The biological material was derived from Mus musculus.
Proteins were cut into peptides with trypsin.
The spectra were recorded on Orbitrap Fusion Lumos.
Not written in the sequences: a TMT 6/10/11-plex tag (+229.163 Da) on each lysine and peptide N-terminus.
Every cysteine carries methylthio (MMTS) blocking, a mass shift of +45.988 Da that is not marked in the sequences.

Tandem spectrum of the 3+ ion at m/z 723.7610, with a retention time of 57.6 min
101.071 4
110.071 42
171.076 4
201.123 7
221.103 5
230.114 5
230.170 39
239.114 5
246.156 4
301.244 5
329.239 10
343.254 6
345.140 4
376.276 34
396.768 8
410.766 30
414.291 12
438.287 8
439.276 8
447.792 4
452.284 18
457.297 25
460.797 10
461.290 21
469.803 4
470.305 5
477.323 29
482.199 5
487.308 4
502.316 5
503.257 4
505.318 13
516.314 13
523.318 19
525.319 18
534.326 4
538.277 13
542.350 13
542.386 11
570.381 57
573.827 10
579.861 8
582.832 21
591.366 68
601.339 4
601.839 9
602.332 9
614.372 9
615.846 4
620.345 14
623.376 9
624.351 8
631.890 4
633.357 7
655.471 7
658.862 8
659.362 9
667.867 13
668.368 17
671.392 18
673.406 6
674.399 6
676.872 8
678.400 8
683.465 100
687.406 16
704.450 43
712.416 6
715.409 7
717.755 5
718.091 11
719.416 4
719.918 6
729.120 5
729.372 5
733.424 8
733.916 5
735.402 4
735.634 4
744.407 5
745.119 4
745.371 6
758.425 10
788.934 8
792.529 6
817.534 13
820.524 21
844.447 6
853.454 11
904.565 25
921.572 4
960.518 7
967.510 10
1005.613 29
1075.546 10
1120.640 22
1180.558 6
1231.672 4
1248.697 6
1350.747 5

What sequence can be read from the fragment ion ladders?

Taking the precursor at m/z 723.7610 with its charge of 3+, we get a neutral mass of 2168.261 Da.

y ions, from the C-terminus, starting at water plus a proton (19.018):
y1 376.276: +357.258 = K(+229.16)
y2 477.323: +101.047 = T
y3 591.366: +114.043 = N
y4 704.450: +113.084 = L/I
y5 817.534: +113.084 = L/I
y6 904.565: +87.031 = S
y7 1005.613: +101.048 = T
y8 1120.640: +115.027 = a gap consistent with D
y9 1248.697: +128.057 = Q
What remains between the final y ion and the whole peptide (MH+)? 920.57 = a gap that this step does not resolve

From a start of one proton (1.007), the b ions read from the N-terminal end:
b1 329.239: +328.232 = V with the terminal +229.16
b2 457.297: +128.058 = Q
b3 570.381: +113.084 = L/I
b4 683.465: +113.084 = L/I
b5 820.524: +137.059 = H
b6 921.572: +101.048 = T

Result: VQLLHTQ(115.027 Da)TSLLNTK, incomplete where a mass is shown. L stands for leucine or isoleucine, which have the same mass.

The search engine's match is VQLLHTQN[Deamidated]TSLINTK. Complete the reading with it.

N[Deamidated] accounts for the 115.027 gap (calc. 115.027).
Calculated mass 2168.257 Da; observed 2168.261 Da.

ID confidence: almost certain, 99%
Peak annotations: {"101.071": "immonium Q", "110.071": "immonium H", "201.123": "int(SL)", "221.103": "int(HT-H2O)", "230.114": "int(TQ)", "230.170": "intact tag", "239.114": "int(HT)", "301.244": "a1", "329.239": "b1", "345.140": "int(TQN[Deamidated])", "376.276": "y1", "410.766": "b5++", "452.284": "b6-H2O++", "457.297": "b2", "461.290": "b6++", "477.323": "y2", "482.199": "int(HTQN[Deamidated])", "516.314": "b7-H2O++", "525.319": "b7++", "542.386": "a3", "570.381": "b3", "573.827": "b8-H2O++", "582.832": "b8++", "591.366": "y3", "615.846": "y9-H2O++", "624.351": "b9-H2O++", "633.357": "b9++", "655.471": "a4", "667.867": "b10-H2O++", "668.368": "b10-H2O++ 13C", "676.872": "b10++", "683.465": "b4", "704.450": "y4", "717.755": "p-H2O+++", "718.091": "p-NH3+++", "792.529": "a5", "817.534": "y5", "820.524": "b5", "904.565": "y6", "921.572": "b6", "1005.613": "y7", "1120.640": "y8", "1231.672": "y9-NH3", "1248.697": "y9"}